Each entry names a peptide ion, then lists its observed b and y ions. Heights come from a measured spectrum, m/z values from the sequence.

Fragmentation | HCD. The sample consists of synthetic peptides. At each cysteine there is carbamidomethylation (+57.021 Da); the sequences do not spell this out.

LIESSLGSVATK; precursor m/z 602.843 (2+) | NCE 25
147.11 3.0 [y(1)]
227.18 64.0 [b(2)]
248.16 5.0 [y(2)]
319.20 6.0 [y(3)]
356.22 14.0 [b(3)]
418.27 3.0 [y(4)]
425.24 1.0 [y(9)++]
443.25 4.0 [b(4)]
489.76 5.0 [y(10)++]
505.30 4.0 [y(5)]
530.28 4.0 [b(5)]
546.30 6.0 [y(11)++]
562.32 33.0 [y(6)]
643.37 3.0 [b(6)]
675.40 14.0 [y(7)]
762.44 15.0 [y(8)]
849.47 36.0 [y(9)]
978.51 100.0 [y(10)]
1091.59 4.0 [y(11)]

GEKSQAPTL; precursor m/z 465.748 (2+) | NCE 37
132.10 79.0 [y(1)]
187.07 27.0 [b(2)]
233.15 71.0 [y(2)]
265.63 4.0 [b(5)++]
301.15 7.0 [b(6)++]
315.17 16.0 [b(3)]
330.20 75.0 [y(3)]
349.68 2.0 [b(7)++]
401.24 6.0 [y(4)]
402.20 19.0 [b(4)]
530.26 27.0 [b(5)]
601.29 100.0 [b(6)]
616.33 50.0 [y(6)]
744.43 10.0 [y(7)]
799.39 5.0 [b(8)]

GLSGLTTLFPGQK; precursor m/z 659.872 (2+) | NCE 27
147.11 4.0 [y(1)]
171.11 17.0 [b(2)]
258.14 16.0 [b(3)]
275.17 2.0 [y(2)]
315.17 16.0 [b(4)]
332.19 5.0 [y(3)]
428.25 19.0 [b(5)]
429.25 92.0 [y(4)]
446.25 3.0 [y(8)++]
502.79 1.0 [y(9)++]
529.30 6.0 [b(6)]
574.82 3.0 [y(11)++]
576.31 46.0 [y(5)]
630.35 3.0 [b(7)]
689.40 24.0 [y(6)]
743.43 3.0 [b(8)]
790.45 44.0 [y(7)]
890.50 4.0 [b(9)]
891.49 100.0 [y(8)]
1004.58 12.0 [y(9)]
1061.60 20.0 [y(10)]
1148.63 22.0 [y(11)]

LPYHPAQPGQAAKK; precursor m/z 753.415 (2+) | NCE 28
147.11 4.0 [y(1)]
211.14 10.0 [b(2)]
275.21 9.0 [y(2)]
511.27 56.0 [b(4)]
566.81 40.0 [y(11)++]
616.31 9.0 [b(12)++]
648.35 10.0 [y(12)++]
680.36 13.0 [b(13)++]
696.87 39.0 [y(13)++]
699.41 27.0 [y(7)]
807.41 18.0 [b(7)]
898.51 5.0 [y(9)]
995.56 100.0 [y(10)]
1089.55 6.0 [b(10)]
1132.62 10.0 [y(11)]
1160.58 6.0 [b(11)]
1231.62 14.0 [b(12)]
1295.69 9.0 [y(12)]

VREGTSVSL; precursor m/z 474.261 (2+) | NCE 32
132.10 65.0 [y(1)]
219.13 100.0 [y(2)]
256.18 3.0 [b(2)]
385.22 2.0 [b(3)]
408.71 9.0 [b(8)++]
543.29 8.0 [b(5)]
630.32 77.0 [b(6)]
729.39 76.0 [b(7)]
816.42 37.0 [b(8)]
848.45 2.0 [y(8)]

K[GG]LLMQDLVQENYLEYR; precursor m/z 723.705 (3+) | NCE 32
175.12 24.0 [y(1)]
338.18 38.0 [y(2)]
356.23 15.0 [b(2)]
364.71 3.0 [b(5)++]
422.22 10.0 [b(6)++]
467.22 38.0 [y(3)]
469.31 33.0 [b(3)]
478.77 6.0 [b(7)++]
580.31 60.0 [y(4)]
592.33 3.0 [b(9)++]
600.35 26.0 [b(4)]
728.41 13.0 [b(5)]
743.37 41.0 [y(5)]
843.44 90.0 [b(6)]
857.42 69.0 [y(6)]
956.52 70.0 [b(7)]
986.46 85.0 [y(7)]
1055.59 27.0 [b(8)]
1114.52 100.0 [y(8)]
1183.65 5.0 [b(9)]
1213.58 23.0 [y(9)]

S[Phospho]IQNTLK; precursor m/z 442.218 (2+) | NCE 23
147.11 9.0 [y(1)]
260.20 4.0 [y(2)]
281.09 3.0 [b(2)]
302.18 15.0 [y(5)++]
358.72 4.0 [y(6)++]
361.24 4.0 [y(3)]
475.29 27.0 [y(4)]
603.35 100.0 [y(5)]
716.43 11.0 [y(6)]

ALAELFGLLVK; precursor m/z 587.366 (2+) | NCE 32
147.11 13.0 [y(1)]
185.13 100.0 [b(2)]
246.18 13.0 [y(2)]
256.17 28.0 [b(3)]
338.72 1.0 [y(6)++]
359.27 18.0 [y(3)]
385.21 18.0 [b(4)]
395.27 2.0 [y(7)++]
472.35 6.0 [y(4)]
498.29 3.0 [b(5)]
529.37 34.0 [y(5)]
676.44 60.0 [y(6)]
702.38 1.0 [b(7)]
789.52 54.0 [y(7)]
815.47 2.0 [b(8)]
918.57 38.0 [y(8)]
989.60 87.0 [y(9)]
1102.69 1.0 [y(10)]

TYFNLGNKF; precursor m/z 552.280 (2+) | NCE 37
166.09 20.0 [y(1)]
265.12 100.0 [b(2)]
294.18 59.0 [y(2)]
408.22 24.0 [y(3)]
412.19 10.0 [b(3)]
465.25 70.0 [y(4)]
526.23 4.0 [b(4)]
578.33 50.0 [y(5)]
692.37 49.0 [y(6)]
839.44 71.0 [y(7)]
1002.50 5.0 [y(8)]

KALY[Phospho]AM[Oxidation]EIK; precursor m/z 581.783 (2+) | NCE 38
147.11 100.0 [y(1)]
200.14 23.7 [b(2)]
260.20 71.1 [y(2)]
304.16 7.9 [y(5)++]
313.22 15.8 [b(3)]
387.67 7.9 [b(6)++]
389.24 15.8 [y(3)]
482.22 7.9 [y(7)++]
536.27 7.9 [y(4)]
556.25 13.2 [b(4)]
607.31 21.1 [y(5)]
627.29 34.2 [b(5)]
774.33 18.4 [b(6)]
850.34 29.0 [y(6)]
903.37 34.2 [b(7)]
963.43 34.2 [y(7)]
1016.45 10.5 [b(8)]
1034.46 42.1 [y(8)]

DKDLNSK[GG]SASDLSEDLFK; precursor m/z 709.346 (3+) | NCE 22
147.11 9.0 [y(1)]
244.13 14.0 [b(2)]
294.18 10.0 [y(2)]
359.16 11.0 [b(3)]
407.27 9.0 [y(3)]
426.23 2.0 [y(7)++]
458.23 13.0 [b(7)++]
472.24 22.0 [b(4)]
501.75 17.0 [b(8)++]
522.29 7.0 [y(4)]
527.26 5.0 [y(9)++]
537.26 45.0 [b(9)++]
562.78 7.0 [y(10)++]
580.78 33.0 [b(10)++]
586.28 20.0 [b(5)]
606.29 6.0 [y(11)++]
638.29 51.0 [b(11)++]
651.33 20.0 [y(5)]
673.32 13.0 [b(6)]
694.84 52.0 [b(12)++]
727.36 11.0 [y(12)++]
738.37 100.0 [y(6)]
770.88 25.0 [y(13)++]
802.87 5.0 [b(14)++]
827.90 21.0 [y(14)++]
851.45 41.0 [y(7)]
860.39 18.0 [b(15)++]
884.44 10.0 [y(15)++]
915.45 11.0 [b(7)]
916.93 11.0 [b(16)++]
941.96 38.0 [y(16)++]
966.48 41.0 [y(8)]
990.46 10.0 [b(17)++]
1002.49 6.0 [b(8)]
1053.51 90.0 [y(9)]
1073.52 7.0 [b(9)]
1124.55 24.0 [y(10)]
1160.55 2.0 [b(10)]
1211.58 31.0 [y(11)]
1275.58 3.0 [b(11)]

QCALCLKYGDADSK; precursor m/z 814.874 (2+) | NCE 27
147.11 10.0 [y(1)]
234.14 100.0 [y(2)]
289.10 30.0 [b(2)]
360.13 30.0 [b(3)]
420.21 50.0 [y(4)]
473.22 20.0 [b(4)]
578.77 10.0 [y(10)++]
592.26 30.0 [y(6)]
750.84 30.0 [y(13)++]
755.32 60.0 [y(7)]
874.43 10.0 [b(7)]
883.42 50.0 [y(8)]
996.50 30.0 [y(9)]
1156.53 60.0 [y(10)]
1209.54 20.0 [b(10)]
1269.61 30.0 [y(11)]
1340.65 30.0 [y(12)]
1395.60 20.0 [b(12)]

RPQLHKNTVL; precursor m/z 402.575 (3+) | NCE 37
132.10 45.0 [y(1)]
191.61 14.0 [b(3)++]
231.17 4.0 [y(2)]
254.16 64.0 [b(2)]
316.68 15.0 [b(5)++]
380.73 38.0 [b(6)++]
382.22 63.0 [b(3)]
437.75 37.0 [b(7)++]
488.28 10.0 [b(8)++]
495.30 56.0 [b(4)]
632.36 100.0 [b(5)]
760.46 13.0 [b(6)]
874.50 3.0 [b(7)]